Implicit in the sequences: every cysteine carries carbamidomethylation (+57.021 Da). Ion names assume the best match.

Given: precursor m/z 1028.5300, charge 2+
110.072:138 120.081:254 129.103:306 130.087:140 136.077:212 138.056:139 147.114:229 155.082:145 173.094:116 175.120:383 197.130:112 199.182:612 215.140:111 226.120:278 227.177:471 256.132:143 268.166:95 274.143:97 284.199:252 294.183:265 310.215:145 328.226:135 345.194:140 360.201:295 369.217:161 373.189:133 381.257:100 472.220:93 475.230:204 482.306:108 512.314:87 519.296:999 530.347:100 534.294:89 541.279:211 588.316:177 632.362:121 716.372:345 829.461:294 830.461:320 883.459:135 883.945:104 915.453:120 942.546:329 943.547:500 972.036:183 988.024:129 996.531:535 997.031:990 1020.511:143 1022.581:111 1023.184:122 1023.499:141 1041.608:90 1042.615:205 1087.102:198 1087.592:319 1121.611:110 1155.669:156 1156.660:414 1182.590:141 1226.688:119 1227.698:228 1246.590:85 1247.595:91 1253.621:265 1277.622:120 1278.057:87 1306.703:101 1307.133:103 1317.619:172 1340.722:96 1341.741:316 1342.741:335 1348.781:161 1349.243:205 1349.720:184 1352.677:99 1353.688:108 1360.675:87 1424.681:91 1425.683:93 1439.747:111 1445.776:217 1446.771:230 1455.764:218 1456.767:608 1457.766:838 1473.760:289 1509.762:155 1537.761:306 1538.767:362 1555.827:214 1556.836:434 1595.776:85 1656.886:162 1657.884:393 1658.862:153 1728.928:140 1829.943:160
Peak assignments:
120.081	F immonium
129.103	y1-H2O
130.087	y1-NH3
147.114	y1
199.182	a2
226.120	int(PGA)
227.177	b2
268.166	int(LPG)
284.199	b3
294.183	y2
373.189	int(PGAF)
512.314	b5
519.296	y5
915.453	y18(2+)
996.531	b10-H2O
1182.590	y12-CH4SO
1246.590	y12
1247.595	y12 isotope
1253.621	y13-CH4SO
1317.619	y13
1360.675	b14-CH4SO
1424.681	b14
1425.683	b14 isotope
1473.760	b15-CH4SO
1509.762	a15
1537.761	b15
1538.767	b15 isotope
1595.776	y16-CH4SO
Likeliest peptide: IIGLDQVAGM(ox)SETALPGAFK + a sodium ion in place of a proton (+21.982 Da) (site open) (prob. 40%)

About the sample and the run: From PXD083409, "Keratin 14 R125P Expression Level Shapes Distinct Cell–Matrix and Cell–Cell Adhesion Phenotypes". The analysed material came from Homo sapiens. Conditions of this sample: material: integrin adhesion complexes from keratinocytes; time: 72 h culture; extract: DTBP-crosslinked integrin adhesion complex isolation, in-gel trypsin digestion. The peptides result from digestion with trypsin. The instrument used was Q Exactive HF.